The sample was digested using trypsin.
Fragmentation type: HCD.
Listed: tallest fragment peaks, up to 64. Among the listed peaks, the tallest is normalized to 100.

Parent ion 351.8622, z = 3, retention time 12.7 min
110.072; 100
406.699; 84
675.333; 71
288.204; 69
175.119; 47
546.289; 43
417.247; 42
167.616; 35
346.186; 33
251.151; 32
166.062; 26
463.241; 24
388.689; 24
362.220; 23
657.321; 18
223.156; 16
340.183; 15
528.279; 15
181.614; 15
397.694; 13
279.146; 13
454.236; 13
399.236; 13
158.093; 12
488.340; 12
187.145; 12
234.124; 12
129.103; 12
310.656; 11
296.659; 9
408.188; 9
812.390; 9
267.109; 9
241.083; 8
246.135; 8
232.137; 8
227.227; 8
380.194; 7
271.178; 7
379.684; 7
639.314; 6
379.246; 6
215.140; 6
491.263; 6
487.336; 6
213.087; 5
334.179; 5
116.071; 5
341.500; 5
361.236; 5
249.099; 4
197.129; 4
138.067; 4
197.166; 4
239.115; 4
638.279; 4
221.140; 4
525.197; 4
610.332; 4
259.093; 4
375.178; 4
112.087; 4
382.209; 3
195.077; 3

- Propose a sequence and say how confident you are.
  1. KIHEEEIR | 0.99

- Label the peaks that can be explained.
  110.07 [Imm-H], 112.09 [Imm-R-NH3], 158.09 [y1-NH3], 175.12 [y1], 181.61 [b3-NH3^2+], 223.16 [int IH-CO], 239.12 [int HE-CO], 241.08 [int EE-H2O], 246.14 [b4-NH3^2+], 249.10 [int HE-H2O], 251.15 [int IH], 259.09 [int EE], 267.11 [int HE], 271.18 [y2-NH3], 288.20 [y2], 310.66 [b5-NH3^2+], 346.19 [precursor-NH3^3+], 361.24 [b3-H2O], 362.22 [b3-NH3], 375.18 [b6-NH3^2+], 379.25 [b3], 380.19 [int IHE], 397.69 [y6-H2O^2+], 399.24 [y3-H2O], 406.70 [y6^2+], 417.25 [y3], 454.24 [y7-H2O^2+], 463.24 [y7^2+], 491.26 [b4-NH3], 525.20 [int HEEE], 528.28 [y4-H2O], 546.29 [y4], 657.32 [y5-H2O], 675.33 [y5], 812.39 [y6]

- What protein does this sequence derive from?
  Desmin (desma, F1R8W3), residues 235 to 242; the same sequence is also encoded elsewhere (other genes: 1).

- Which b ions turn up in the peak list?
  b3.

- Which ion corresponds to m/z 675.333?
  Peak m/z 675.333 -> y5: the last 5 residues (EEEIR), charge 1+.

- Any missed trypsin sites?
  1, located after K1.